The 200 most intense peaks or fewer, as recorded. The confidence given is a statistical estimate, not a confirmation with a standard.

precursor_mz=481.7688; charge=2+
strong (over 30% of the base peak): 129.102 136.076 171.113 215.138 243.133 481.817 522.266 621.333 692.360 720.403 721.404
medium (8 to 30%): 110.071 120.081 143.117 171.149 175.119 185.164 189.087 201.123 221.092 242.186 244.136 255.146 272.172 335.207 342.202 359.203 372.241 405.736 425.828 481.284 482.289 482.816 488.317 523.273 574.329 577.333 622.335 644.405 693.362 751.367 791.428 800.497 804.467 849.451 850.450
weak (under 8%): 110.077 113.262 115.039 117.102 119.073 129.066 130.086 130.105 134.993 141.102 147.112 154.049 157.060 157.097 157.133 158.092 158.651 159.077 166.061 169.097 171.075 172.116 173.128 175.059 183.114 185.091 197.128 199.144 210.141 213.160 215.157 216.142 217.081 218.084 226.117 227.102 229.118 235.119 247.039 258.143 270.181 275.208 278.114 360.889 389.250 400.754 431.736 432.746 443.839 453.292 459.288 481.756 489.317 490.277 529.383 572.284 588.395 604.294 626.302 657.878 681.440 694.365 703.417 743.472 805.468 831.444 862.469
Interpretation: IEVVYSPR (99%)
Mods: none
Elemental formula: C44H71N11O13
Calculated mass: 961.5233 Da
Precursor error: -0.2 ppm
Matched intensity: 46%
Observed mass: 961.523 Da
Order not shown by the fragments: none
Fragment annotation:
- y6, 720.403
- b2, 243.133
- y5, 621.333
- a2, 215.138
- y4, 522.266
- Y immonium, 136.076
- y6 isotope, 721.404
- y7, 849.451
- y5 isotope, 622.335
- y4 isotope, 523.273
- y1, 175.119
- y7 isotope, 850.450
- y2-NH3, 255.146
- b3, 342.202
- y3, 359.203
- int(VV-CO), 171.149
- int(EV-CO), 201.123
- y2, 272.172
- b2 isotope, 244.136
- int(SP-CO), 157.097
- int(EV), 229.118
- int(VV), 199.144
- a2 isotope, 216.142
- y1-NH3, 158.092
- int(SP), 185.091

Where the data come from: The sample originates from Homo sapiens. Spectra were acquired by HCD fragmentation.